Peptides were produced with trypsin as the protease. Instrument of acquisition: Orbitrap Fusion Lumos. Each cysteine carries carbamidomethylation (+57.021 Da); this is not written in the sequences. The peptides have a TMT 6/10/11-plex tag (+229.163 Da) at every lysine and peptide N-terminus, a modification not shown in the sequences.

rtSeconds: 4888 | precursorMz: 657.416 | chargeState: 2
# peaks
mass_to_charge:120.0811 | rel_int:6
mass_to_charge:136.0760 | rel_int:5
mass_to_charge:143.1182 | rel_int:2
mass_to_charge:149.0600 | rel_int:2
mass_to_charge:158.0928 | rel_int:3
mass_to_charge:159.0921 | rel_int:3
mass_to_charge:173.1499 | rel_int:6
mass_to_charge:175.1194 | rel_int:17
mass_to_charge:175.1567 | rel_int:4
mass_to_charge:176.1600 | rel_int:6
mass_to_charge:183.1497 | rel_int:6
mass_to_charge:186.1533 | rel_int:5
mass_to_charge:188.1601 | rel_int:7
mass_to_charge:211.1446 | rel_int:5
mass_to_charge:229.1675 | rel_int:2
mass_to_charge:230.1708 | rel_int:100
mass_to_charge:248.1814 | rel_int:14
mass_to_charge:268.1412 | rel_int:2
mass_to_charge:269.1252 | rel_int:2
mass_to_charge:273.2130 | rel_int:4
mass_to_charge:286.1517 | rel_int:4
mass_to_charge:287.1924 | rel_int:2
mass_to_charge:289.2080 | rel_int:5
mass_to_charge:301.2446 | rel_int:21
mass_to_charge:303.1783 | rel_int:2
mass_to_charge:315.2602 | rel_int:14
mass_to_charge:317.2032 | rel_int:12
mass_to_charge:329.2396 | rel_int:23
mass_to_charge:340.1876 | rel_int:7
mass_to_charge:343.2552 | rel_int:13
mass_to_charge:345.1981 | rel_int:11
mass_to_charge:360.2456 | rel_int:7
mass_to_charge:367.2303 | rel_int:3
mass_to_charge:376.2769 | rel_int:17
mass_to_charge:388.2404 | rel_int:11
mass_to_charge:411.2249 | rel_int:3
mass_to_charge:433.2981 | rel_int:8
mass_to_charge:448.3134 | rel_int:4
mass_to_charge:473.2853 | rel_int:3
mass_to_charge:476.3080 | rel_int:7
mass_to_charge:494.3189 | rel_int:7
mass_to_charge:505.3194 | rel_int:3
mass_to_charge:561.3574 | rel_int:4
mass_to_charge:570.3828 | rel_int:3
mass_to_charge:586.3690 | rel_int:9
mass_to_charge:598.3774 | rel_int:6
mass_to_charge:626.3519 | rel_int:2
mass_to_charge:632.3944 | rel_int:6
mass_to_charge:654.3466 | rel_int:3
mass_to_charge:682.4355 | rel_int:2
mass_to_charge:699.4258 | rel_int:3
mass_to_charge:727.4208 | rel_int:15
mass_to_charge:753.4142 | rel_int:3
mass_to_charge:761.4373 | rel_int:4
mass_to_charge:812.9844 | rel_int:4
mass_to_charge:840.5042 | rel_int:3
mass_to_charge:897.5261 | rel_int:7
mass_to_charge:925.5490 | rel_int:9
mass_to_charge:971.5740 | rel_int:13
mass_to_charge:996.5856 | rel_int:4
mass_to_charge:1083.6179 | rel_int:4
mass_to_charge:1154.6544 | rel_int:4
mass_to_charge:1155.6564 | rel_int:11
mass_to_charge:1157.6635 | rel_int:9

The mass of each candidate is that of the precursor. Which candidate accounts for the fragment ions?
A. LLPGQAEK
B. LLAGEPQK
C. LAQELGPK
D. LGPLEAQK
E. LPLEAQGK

Option E.

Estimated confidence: 99%
Peak identities: 230.17: cleaved tag | 315.26: a1+ | 343.26: b1+ | 376.28: y1+ | 433.30: y2+ | 561.36: y3+ | 632.39: y4+ | 682.44: b4+ | 761.44: y5+ | 971.57: y7+